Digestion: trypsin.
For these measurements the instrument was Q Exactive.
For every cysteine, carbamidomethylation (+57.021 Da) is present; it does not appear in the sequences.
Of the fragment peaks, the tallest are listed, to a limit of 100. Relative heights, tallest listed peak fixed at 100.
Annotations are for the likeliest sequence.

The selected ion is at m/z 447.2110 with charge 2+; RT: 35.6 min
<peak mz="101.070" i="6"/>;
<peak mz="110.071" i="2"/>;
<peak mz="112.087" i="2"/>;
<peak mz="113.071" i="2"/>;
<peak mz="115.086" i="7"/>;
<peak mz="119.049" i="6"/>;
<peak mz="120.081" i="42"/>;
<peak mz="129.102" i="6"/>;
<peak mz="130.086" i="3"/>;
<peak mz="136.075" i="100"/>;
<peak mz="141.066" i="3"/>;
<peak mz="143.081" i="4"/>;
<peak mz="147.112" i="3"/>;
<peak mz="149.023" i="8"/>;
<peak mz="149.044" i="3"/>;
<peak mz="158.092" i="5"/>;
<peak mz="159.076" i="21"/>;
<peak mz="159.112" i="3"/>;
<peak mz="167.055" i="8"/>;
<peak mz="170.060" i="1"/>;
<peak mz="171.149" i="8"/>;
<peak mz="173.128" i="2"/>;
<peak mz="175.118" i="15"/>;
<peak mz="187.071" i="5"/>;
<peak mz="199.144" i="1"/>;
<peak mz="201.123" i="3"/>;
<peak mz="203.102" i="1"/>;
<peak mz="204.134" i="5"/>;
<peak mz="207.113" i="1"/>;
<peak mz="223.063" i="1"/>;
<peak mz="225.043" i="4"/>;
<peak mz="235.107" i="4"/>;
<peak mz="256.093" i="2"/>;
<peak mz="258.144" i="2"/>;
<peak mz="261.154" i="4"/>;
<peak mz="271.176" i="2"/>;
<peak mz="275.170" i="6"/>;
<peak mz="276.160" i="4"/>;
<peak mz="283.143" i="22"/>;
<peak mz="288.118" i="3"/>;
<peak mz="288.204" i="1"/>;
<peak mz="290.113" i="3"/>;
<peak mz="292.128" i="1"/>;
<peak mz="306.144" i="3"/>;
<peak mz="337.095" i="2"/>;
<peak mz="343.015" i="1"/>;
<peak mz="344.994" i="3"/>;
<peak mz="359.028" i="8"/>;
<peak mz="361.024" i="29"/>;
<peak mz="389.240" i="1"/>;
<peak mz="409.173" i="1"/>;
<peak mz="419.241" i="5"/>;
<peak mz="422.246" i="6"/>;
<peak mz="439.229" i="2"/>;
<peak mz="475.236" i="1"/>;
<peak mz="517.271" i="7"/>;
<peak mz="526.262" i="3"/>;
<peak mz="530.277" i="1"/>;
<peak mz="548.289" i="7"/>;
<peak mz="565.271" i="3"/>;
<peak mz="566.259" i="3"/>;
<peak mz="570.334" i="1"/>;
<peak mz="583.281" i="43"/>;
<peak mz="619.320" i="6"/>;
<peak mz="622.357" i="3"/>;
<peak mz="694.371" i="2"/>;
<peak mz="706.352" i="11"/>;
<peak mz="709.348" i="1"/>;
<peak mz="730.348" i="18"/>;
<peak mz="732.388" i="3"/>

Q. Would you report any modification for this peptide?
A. No.

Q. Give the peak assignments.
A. {"y1+": 175.118, "y3+": 439.229, "y4+": 526.262, "y5+": 583.281, "y6+": 730.348, "y1-NH3+": 158.092, "y5-H2O+": 565.271, "y5-NH3+": 566.259, "a2+": 283.143, "internal-FGS": 292.128, "internal-GSYT": 409.173, "imm(R-NH3)": 112.087, "imm(F)": 120.081, "imm(Y)": 136.075}

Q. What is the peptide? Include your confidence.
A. YFGSYTR (confidence 99%)

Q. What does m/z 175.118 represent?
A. The ion y1+ gives the peak at m/z 175.118; it corresponds to the last residue (R), charge 1+.

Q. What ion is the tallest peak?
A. m/z 136.075 represents imm(Y), namely the immonium ion of tyrosine.